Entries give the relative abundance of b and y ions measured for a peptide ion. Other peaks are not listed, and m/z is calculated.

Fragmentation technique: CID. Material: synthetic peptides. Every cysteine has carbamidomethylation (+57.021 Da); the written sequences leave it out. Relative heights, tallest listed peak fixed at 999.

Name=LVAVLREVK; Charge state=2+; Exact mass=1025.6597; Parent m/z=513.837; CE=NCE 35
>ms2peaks
	147.113:20 = y1
	213.160:220 = b2
	246.181:400 = y2
	284.197:150 = b3
	372.242:40 = y6++
	375.224:20 = y3
	383.265:50 = b4
	391.250:30 = b7++
	407.761:619 = y7++
	440.784:10 = b8++
	457.295:240 = y8++
	496.349:100 = b5
	531.325:100 = y4
	644.409:350 = y5
	652.450:50 = b6
	743.477:230 = y6
	781.493:999 = b7
	814.515:949 = y7
	880.561:380 = b8
	913.583:30 = y8
$$$$

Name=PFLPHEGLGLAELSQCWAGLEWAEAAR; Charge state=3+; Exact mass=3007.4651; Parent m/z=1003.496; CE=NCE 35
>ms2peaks
	317.193:90 = y3
	358.213:40 = b3
	446.236:150 = y4
	455.265:10 = b4
	474.751:20 = b9++
	517.273:250 = y5
	531.293:30 = b10++
	566.811:40 = b11++
	592.324:50 = b5
	630.312:40 = y11++
	631.332:110 = b12++
	687.874:70 = b13++
	703.352:809 = y6
	710.327:90 = y12++
	721.367:80 = b6
	731.390:80 = b14++
	774.357:30 = y13++
	778.388:50 = b7
	795.420:210 = b15++
	817.873:60 = y14++
	832.395:839 = y7
	874.415:60 = y15++
	875.435:400 = b16++
	891.472:180 = b8
	938.936:70 = y16++
	945.479:310 = y8
	948.494:110 = b9
	968.475:220 = b17++
	974.455:60 = y17++
	1002.500:10 = y9
	1003.993:20 = b18++
	1030.997:20 = y18++
	1032.504:220 = b19++
	1059.507:60 = y19++
	1061.578:220 = b10
	1073.537:999 = y10
	1089.046:220 = b20++
	1116.049:50 = y20++
	1132.615:220 = b11
	1144.560:150 = y21++
	1153.567:669 = b21++
	1209.081:20 = y22++
	1246.607:290 = b22++
	1259.617:639 = y11
	1261.658:390 = b12
	1277.611:40 = y23++
	1282.126:270 = b23++
	1326.137:350 = y24++
	1346.647:310 = b24++
	1374.742:310 = b13
	1382.679:190 = y25++
	1417.684:190 = b26++
	1419.647:420 = y12
	1461.774:120 = b14
	1547.706:110 = y13
	1589.832:110 = b15
	1634.738:170 = y14
	1747.822:20 = y15
	1749.863:40 = b16
	1876.865:10 = y16
$$$$

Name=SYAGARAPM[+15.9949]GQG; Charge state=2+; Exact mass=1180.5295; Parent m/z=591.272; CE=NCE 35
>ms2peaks
	251.103:120 = b2
	261.119:40 = y3
	322.140:60 = b3
	366.677:10 = y7++
	379.161:60 = b4
	402.195:50 = y8++
	408.155:20 = y4
	430.706:70 = y9++
	450.198:90 = b5
	461.216:130 = b9++
	466.224:250 = y10++
	489.727:110 = b10++
	505.208:390 = y5
	547.756:240 = y11++
	553.756:999 = b11++
	576.245:609 = y6
	606.299:190 = b6
	677.337:390 = b7
	732.346:200 = y7
	774.389:40 = b8
	803.383:30 = y8
	860.404:270 = y9
	921.425:140 = b9
	931.441:170 = y10
	978.446:60 = b10
$$$$

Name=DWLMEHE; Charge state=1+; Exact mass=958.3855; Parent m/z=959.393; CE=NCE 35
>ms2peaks
	285.119:130 = y2
	302.114:40 = b2
	414.162:120 = y3
	415.198:100 = b3
	545.202:210 = y4
	546.238:50 = b4
	658.286:230 = y5
	675.281:120 = b5
	812.340:999 = b6
	844.366:799 = y6
$$$$

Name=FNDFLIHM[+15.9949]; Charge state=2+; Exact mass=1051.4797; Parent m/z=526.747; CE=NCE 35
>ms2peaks
	166.053:43 = y1
	262.119:326 = b2
	303.112:586 = y2
	377.146:348 = b3
	396.191:22 = y6++
	416.196:630 = y3
	444.224:43 = b7++
	453.213:43 = y7++
	637.298:261 = b5
	676.349:478 = y5
	750.382:239 = b6
	791.376:999 = y6
	887.441:109 = b7
	905.419:109 = y7
$$$$

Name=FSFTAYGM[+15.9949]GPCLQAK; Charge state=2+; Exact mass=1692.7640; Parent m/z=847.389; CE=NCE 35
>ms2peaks
	346.208:121 = y3
	382.176:30 = b3
	387.202:61 = y7++
	459.293:61 = y4
	460.720:61 = y8++
	483.224:61 = b4
	489.231:61 = y9++
	554.261:91 = b5
	606.281:91 = y11++
	619.323:121 = y5
	656.805:272 = y12++
	716.376:515 = y6
	717.324:333 = b6
	730.339:333 = y13++
	773.397:787 = y7
	774.346:454 = b7
	920.433:242 = y8
	921.381:272 = b8
	977.454:999 = y9
	978.403:363 = b9
	1075.455:91 = b10
	1140.518:878 = y10
	1211.555:242 = y11
	1235.486:91 = b11
	1312.602:121 = y12
	1348.570:182 = b12
	1459.671:91 = y13
	1476.629:272 = b13
	1546.703:61 = y14
	1547.666:242 = b14
$$$$